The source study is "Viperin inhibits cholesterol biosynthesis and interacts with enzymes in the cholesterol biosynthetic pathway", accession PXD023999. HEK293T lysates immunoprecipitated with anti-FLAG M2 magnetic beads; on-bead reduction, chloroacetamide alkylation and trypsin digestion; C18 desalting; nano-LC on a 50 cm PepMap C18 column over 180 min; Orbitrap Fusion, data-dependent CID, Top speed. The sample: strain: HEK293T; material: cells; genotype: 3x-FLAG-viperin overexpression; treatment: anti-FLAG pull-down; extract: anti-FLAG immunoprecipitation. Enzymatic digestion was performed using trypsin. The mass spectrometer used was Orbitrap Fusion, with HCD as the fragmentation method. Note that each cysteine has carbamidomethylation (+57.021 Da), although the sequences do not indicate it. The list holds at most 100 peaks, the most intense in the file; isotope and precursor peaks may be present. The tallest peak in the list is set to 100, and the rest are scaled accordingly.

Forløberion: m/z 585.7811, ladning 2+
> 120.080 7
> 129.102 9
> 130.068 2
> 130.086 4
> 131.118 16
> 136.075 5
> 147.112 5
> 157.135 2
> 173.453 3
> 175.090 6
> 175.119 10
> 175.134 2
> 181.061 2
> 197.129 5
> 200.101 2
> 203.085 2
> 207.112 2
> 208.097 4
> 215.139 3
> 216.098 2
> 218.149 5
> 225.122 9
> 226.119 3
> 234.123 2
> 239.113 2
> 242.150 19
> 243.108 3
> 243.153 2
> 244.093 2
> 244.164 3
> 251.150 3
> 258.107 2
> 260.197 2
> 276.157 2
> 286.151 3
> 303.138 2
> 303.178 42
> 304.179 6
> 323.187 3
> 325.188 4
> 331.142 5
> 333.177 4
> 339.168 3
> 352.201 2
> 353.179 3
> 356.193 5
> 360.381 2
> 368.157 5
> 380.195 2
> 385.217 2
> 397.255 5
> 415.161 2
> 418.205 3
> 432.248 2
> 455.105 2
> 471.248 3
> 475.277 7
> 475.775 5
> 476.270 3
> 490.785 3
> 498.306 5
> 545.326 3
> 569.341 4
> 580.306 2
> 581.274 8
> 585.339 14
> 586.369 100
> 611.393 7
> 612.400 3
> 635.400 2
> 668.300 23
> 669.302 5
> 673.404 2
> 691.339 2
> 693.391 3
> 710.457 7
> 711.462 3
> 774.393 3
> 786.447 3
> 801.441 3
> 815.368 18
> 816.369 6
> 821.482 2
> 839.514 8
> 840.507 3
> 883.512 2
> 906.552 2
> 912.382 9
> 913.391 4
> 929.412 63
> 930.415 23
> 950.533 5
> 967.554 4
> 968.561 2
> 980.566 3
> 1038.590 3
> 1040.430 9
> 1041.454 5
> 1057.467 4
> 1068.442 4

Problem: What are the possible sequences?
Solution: LQNFSYDQR
How sure: secure

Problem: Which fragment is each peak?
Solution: 929.412 -> y7, 303.178 -> y2, 930.415 -> y7 13C, 668.300 -> y5, 242.150 -> b2, 815.368 -> y6, 175.119 -> y1, 225.122 -> b2-NH3, 912.382 -> y7-NH3, 581.274 -> y4, 120.080 -> imm(F), 816.369 -> y6 13C, 304.179 -> y2 13C, 669.302 -> y5 13C, 356.193 -> b3, 136.075 -> imm(Y), 913.391 -> y7-NH3 13C, 1057.467 -> y8, 418.205 -> y3, 339.168 -> b3-NH3, 286.151 -> y2-NH3, 243.108 -> int. QN, 216.098 -> int. DQ-CO, 244.093 -> int. DQ, 243.153 -> b2 13C
Probably co-isolated: MAQEVLTHLK, 2+, precursor 585.32. Ions: 147.112 -> y1, 203.085 -> b2, 260.197 -> y2, 331.142 -> b3, 397.255 -> y3, 498.306 -> y4, 710.457 -> y6, 967.554 -> y8, 1038.590 -> y9